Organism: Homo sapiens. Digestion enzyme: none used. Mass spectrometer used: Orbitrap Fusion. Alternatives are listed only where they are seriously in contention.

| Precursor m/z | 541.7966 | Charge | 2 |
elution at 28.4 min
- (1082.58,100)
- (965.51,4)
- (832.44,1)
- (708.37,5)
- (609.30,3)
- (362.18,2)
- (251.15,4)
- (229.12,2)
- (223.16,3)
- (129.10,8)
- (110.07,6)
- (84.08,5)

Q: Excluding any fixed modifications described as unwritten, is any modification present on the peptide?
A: No.

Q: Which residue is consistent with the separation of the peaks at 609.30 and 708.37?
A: Gap 99.07: valine (V), residue mass 99.07.

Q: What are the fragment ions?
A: 832.44: y7, 251.15: b2, 609.30: b5, 708.37: b6, 965.51: b8, 229.12: y2-H2O, 362.18: b3-H2O, 223.16: a2, 1082.58: precursor, 84.08: imm. K-NH3, 110.07: imm. H

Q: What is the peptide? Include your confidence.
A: HLETQVKEV, probability 0.99

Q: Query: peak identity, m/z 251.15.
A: Ion: b2. m/z: 251.15. Corresponds to the first 2 residues (HL), charge 1+.

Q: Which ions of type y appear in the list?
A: y7.